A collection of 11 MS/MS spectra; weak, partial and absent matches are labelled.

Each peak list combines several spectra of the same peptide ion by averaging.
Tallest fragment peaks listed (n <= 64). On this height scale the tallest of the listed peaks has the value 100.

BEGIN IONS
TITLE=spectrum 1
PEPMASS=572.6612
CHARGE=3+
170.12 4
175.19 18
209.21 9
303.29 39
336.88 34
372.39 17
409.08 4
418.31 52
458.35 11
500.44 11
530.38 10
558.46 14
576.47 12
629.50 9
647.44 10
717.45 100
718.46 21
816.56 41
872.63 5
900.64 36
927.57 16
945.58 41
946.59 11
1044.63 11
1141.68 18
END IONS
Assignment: KPIHVPVEVGEIN[Deamidated]GVK
Reliability: 0.99
Peak labels:
mz,ion
303.29,y3 +GVK
418.31,y4 +N[Deamidated]
717.45,y7 +GEI
816.56,y8 +V
409.08,y8^2
945.58,y9 +E
1044.63,y10 +V
1141.68,y11 +P
530.38,y15^3
170.12,b3^2 +KPI
336.88,b6^2 +HVP
900.64,b8 +VE
500.44,b9^2 +V
927.57,y9-18
209.21,b2-17
458.35,b4-18
558.46,b5-17
872.63,a8
718.46,y7 iso1
946.59,y9 iso1

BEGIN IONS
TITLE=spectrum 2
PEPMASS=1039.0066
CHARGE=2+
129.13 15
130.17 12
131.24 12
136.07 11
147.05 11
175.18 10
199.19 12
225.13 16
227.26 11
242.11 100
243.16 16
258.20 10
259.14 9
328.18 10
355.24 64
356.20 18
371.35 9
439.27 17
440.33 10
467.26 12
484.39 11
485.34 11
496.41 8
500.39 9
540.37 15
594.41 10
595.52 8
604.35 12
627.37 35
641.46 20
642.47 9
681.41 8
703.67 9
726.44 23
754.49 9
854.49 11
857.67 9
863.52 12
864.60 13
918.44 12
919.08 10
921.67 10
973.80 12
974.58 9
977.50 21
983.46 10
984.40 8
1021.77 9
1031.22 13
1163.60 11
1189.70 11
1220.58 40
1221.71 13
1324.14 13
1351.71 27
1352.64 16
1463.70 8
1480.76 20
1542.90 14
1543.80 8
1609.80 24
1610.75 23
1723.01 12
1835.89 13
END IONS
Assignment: IQLIEEMGWNHVSTYEK
Reliability: 0.99
Peak labels:
mz,ion
147.05,y1 +K
439.27,y3 +YE
540.37,y4 +T
627.37,y5 +S
863.52,y7 +HV
977.50,y8 +N
1163.60,y9 +W
1220.58,y10 +G
1480.76,y12 +EM
1609.80,y13 +E
1835.89,y15 +LI
918.44,y15^2
242.11,b2 +IQ
355.24,b3 +L
129.13,y1-18
258.20,y2-18
1463.70,y12-17
225.13,b2-17
726.44,y6 or b6
1351.71,y11 or b11
136.07,immonium Y
356.20,b3 iso1
1221.71,y10 iso1
1610.75,y13 iso1

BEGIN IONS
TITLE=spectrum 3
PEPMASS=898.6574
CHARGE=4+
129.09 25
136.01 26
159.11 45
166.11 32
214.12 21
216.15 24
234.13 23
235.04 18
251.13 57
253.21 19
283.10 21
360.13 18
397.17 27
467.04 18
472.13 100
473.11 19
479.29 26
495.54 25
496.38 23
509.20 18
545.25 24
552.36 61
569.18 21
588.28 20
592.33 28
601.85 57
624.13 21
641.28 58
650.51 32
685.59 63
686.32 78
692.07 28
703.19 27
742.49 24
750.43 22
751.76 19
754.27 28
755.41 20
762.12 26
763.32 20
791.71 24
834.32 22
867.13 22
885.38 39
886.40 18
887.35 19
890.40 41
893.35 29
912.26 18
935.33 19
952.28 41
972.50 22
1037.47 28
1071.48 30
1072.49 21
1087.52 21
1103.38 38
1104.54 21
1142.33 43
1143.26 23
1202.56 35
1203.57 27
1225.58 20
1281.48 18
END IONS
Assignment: IHDLIGTHTDVPAPDM[Oxidation]GTN[Deamidated]AQTM[Oxidation]AWMLDEYSK
Reliability: 0.80
Alternatives: IHDLIGTHTDVPAPDM[Oxidation]GTNAQ[Deamidated]TM[Oxidation]AWMLDEYSK (0.15)
Peak labels, assuming the first:
mz,ion
234.13,y2 +SK
397.17,y3 +Y
641.28,y5 +DE
754.27,y6 +L
885.38,y7 +M
1071.48,y8 +W
1142.33,y9 +A
251.13,b2 +IH
479.29,b4 +DL
592.33,b5 +I
750.43,b7 +GT
887.35,b8 +H
1103.38,b10 +TD
552.36,b10^2
1202.56,b11 +V
601.85,b11^2
650.51,b12^2 +P
1037.47,b20^2
1225.58,b23^2 +QTM[Oxidation]
129.09,y1-18
216.15,y2-18
509.20,y4-17
136.01,immonium Y
159.11,immonium W
886.40,y7 iso1
1072.49,y8 iso1
1104.54,b10 iso1
1143.26,y9 iso1
1203.57,b11 iso1

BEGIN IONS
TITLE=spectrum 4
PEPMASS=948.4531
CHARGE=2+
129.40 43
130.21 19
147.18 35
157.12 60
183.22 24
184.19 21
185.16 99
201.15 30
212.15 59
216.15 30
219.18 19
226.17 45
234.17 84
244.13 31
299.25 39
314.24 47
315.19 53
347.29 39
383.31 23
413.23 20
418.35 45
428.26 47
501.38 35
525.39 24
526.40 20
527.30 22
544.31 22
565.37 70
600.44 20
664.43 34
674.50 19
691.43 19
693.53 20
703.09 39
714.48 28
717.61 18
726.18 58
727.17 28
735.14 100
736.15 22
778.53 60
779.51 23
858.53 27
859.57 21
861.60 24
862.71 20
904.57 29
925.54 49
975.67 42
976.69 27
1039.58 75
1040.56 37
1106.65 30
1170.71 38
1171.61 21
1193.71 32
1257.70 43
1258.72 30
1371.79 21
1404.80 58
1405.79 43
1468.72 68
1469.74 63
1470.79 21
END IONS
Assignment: IAENPNSMNFNVM[Oxidation]ALSK
Reliability: 0.99
Peak labels:
mz,ion
147.18,y1 +K
234.17,y2 +S
347.29,y3 +L
418.35,y4 +A
565.37,y5 +M[Oxidation]
664.43,y6 +V
778.53,y7 +N
925.54,y8 +F
1039.58,y9 +N
1170.71,y10 +M
1257.70,y11 +S
1371.79,y12 +N
1468.72,y13 +P
735.14,y13^2
185.16,b2 +IA
314.24,b3 +E
428.26,b4 +N
525.39,b5 +P
157.12,a2
779.51,y7 iso1
1040.56,y9 iso1
1171.61,y10 iso1
1258.72,y11 iso1
1469.74,y13 iso1

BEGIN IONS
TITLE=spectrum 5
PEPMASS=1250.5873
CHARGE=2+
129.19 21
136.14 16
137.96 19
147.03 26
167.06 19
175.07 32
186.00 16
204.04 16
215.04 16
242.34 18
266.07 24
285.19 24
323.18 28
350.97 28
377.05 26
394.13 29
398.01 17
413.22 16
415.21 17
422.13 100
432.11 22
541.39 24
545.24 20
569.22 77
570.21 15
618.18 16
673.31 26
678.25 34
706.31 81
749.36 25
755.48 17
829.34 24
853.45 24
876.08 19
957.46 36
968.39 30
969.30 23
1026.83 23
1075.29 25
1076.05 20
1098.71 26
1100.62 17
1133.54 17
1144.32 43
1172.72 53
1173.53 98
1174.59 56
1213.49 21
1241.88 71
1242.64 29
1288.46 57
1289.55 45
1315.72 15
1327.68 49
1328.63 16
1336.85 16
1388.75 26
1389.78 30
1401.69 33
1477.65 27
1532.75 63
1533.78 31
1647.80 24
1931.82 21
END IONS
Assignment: GVGHAFHFDMLDSEQGVQLQER
Reliability: 0.99
Peak labels:
mz,ion
175.07,y1 +R
432.11,y3 +QE
545.24,y4 +L
673.31,y5 +Q
829.34,y7 +GV
957.46,y8 +Q
1173.53,y10 +SE
1288.46,y11 +D
1401.69,y12 +L
1532.75,y13 +M
1647.80,y14 +D
1931.82,y16 +HF
1144.32,y19^2 +HAF
1172.72,y20^2 +G
422.13,b5
569.22,b6 +F
706.31,b7 +H
853.45,b8 +F
968.39,b9 +D
1327.68,b12 +MLD
415.21,y3-17
129.19,a2
186.00,a3
323.18,a4
394.13,a5
678.25,a7
1241.88,precursor-18^2
570.21,b6 iso1
969.30,b9 iso1
1174.59,y10 iso1
1289.55,y11 iso1
1328.63,b12 iso1
1533.78,y13 iso1

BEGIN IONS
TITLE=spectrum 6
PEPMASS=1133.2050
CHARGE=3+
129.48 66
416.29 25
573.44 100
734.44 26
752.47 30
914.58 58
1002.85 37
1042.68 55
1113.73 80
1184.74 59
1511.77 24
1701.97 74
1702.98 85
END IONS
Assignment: HN[Deamidated]DELAALETWDN[Deamidated]GKPYEQAAQIEVPMVAR
Reliability: 0.85
Peak labels:
mz,ion
573.44,y5
914.58,y8 +IEV
1042.68,y9 +Q
1113.73,y10 +A
1184.74,y11 +A
1701.97,y15
752.47,b7
1511.77,b13
734.44,b7-18
1702.98,y15 iso1

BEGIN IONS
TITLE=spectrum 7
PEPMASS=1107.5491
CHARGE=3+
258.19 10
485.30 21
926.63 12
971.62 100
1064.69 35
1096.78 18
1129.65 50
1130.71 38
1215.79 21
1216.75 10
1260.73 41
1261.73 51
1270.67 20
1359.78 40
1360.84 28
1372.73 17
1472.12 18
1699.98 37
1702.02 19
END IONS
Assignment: HIESLNSIDNFHDVGPSVVMASPGGLQSGLSR
Reliability: 0.60
Peak labels:
mz,ion
971.62,y10
1129.65,y12 +AS
1260.73,y13 +M
1359.78,y14 +V
1699.98,y18
1096.78,b20^2
1261.73,y25-18^2
1270.67,b11 or y25^2
1130.71,y12 iso1
1360.84,y14 iso1

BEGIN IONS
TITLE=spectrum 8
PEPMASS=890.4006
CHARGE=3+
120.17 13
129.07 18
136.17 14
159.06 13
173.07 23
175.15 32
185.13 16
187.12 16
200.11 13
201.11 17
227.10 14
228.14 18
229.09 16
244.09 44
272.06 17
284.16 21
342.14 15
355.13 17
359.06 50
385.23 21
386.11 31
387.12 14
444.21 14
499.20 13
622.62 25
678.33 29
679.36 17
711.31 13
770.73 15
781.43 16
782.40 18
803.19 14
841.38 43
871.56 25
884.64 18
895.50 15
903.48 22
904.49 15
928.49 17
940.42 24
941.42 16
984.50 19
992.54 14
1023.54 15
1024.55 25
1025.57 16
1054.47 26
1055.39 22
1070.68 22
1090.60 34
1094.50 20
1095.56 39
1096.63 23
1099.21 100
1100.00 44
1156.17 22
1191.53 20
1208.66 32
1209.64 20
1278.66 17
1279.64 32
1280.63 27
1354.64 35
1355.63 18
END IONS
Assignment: GDADIGGVQN[Deamidated]HSYYHNVYGMLMAR
Reliability: 0.60
Alternatives: GDADIGGVQ[Deamidated]NHSYYHNVYGMLMAR (0.30)
Peak labels, assuming the first:
mz,ion
175.15,y1 +R
678.33,y6
841.38,y7 +Y
940.42,y8 +V
1054.47,y9 +N
1191.53,y10 +H
1354.64,y11 +Y
1099.21,y19^2
1156.17,y20^2 +I
173.07,b2 +GD
244.09,b3 +A
359.06,b4 +D
928.49,b10
1090.60,b20^2
228.14,y2-18
444.21,a5
871.56,y14^2 or y23^3
884.64,precursor-18^3
136.17,immonium Y
679.36,y6 iso1
941.42,y8 iso1
1055.39,y9 iso1
1355.63,y11 iso1

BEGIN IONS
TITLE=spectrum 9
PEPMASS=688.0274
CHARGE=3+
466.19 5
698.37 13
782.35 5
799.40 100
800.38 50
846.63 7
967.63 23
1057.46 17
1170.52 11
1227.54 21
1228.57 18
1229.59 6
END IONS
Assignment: KLQDVNHGNGSLPDIEGIR
Reliability: 0.90
Peak labels:
mz,ion
799.40,y7
1170.52,y11
1227.54,y12 +G
846.63,y16^2
967.63,y18^2 +LQ
698.37,b6
782.35,y7-17
800.38,y7 iso1
1228.57,y12 iso1

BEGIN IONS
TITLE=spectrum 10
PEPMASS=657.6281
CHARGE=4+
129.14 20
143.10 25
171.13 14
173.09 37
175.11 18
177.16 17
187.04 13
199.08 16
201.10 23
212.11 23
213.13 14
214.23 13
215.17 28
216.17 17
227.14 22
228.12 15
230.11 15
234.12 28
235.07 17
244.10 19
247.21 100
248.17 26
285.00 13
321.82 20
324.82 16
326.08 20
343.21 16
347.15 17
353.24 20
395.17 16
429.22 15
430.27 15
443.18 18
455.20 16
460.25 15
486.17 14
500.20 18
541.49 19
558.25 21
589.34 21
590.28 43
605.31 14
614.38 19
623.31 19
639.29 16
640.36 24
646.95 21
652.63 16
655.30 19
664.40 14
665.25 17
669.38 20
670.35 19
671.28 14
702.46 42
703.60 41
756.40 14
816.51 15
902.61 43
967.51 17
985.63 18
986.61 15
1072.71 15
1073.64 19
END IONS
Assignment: GFIHTITSQ[Deamidated]IQ[Deamidated]TIIGISLIEILSK
Reliability: 0.99
Peak labels:
mz,ion
234.12,y2 +SK
347.15,y3 +L
460.25,y4 +I
589.34,y5 +E
702.46,y6 +I
902.61,y8 +SL
1072.71,y10 +GI
455.20,b4
669.38,b6 +TI
429.22,b8^2 +TS
665.25,b12^2
129.14,y1-18
177.16,a2

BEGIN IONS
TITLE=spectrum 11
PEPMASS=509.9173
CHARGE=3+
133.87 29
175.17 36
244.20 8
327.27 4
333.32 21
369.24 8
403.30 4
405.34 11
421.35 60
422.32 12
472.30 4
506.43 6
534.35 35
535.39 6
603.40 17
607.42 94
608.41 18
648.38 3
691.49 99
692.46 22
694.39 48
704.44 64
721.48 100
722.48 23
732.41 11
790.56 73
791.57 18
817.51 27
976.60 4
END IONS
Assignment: GHLPEC[Carbamidomethyl]LNGEFVR
Reliability: 0.99
Peak labels:
mz,ion
175.17,y1 +R
421.35,y3 +FV
607.42,y5 +GE
721.48,y6 +N
405.34,b4
534.35,b5 +E
694.39,b6 +C[Carbamidomethyl]
403.30,y3-18
704.44,y6-17
817.51,y7-17
976.60,y8-18
506.43,a5
422.32,y3 iso1
535.39,b5 iso1
608.41,y5 iso1
722.48,y6 iso1

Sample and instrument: Organism(s): Zea mays. Fragmentation was done with HCD. Fragment tolerance: 0.5 m/z.